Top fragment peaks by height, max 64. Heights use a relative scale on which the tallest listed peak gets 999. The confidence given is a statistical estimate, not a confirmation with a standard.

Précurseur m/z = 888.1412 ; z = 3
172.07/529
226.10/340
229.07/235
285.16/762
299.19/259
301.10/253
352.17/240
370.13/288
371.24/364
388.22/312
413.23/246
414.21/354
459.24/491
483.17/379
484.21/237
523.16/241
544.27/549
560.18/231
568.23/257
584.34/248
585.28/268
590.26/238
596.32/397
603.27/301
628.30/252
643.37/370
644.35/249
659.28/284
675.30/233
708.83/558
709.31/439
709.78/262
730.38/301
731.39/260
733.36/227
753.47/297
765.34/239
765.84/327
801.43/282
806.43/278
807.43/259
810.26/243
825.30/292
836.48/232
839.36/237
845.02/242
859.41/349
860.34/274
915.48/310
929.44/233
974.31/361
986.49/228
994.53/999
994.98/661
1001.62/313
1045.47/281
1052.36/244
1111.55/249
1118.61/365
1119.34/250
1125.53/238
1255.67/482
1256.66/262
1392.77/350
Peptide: NGLEFNPNSAIIHHQLAYALAQIK
Match confidence: near certain
Elemental formula: C121H188N34O34
Theoretical neutral mass: 2661.4027 Da
Precursor mass error: -0.4 ppm
Explained intensity: 42%
Bond coverage: 14 of 23
Protein match: TPR repeat (Tery_1499, Q115N9)
Location: 272-295
Protein's organism: Trichodesmium erythraeum
Stretches of unproven order: N1-G2, F5-N6, P7-A10, Q15-L16, A19-L20, Q22-K24
What each peak is: {"y3": 388.22, "y4": 459.24, "y6": 643.37, "y7": 806.43, "y10": 1118.61, "y11": 1255.67, "y11 2+": 628.30, "y12": 1392.77, "y13 2+": 753.47, "y14 2+": 810.26, "y18 2+": 994.53, "y20 2+": 1125.53, "b2": 172.07, "b3": 285.16, "b4": 414.21, "b6": 675.30, "b16 3+": 596.32, "b17 2+": 929.44, "y3-H2O": 370.13, "y3-NH3": 371.24, "y8-H2O": 859.41, "b18-H2O 2+": 1001.62, "y11 M+1": 1256.66}

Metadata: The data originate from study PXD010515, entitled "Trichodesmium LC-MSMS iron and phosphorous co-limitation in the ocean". Sample source (organism): Trichodesmium erythraeum IMS101. Experimental condition: strain: IMS101. For digestion, trypsin was used. Instrument | Orbitrap Fusion. MS2 resolution: low (0.5 m/z tolerance).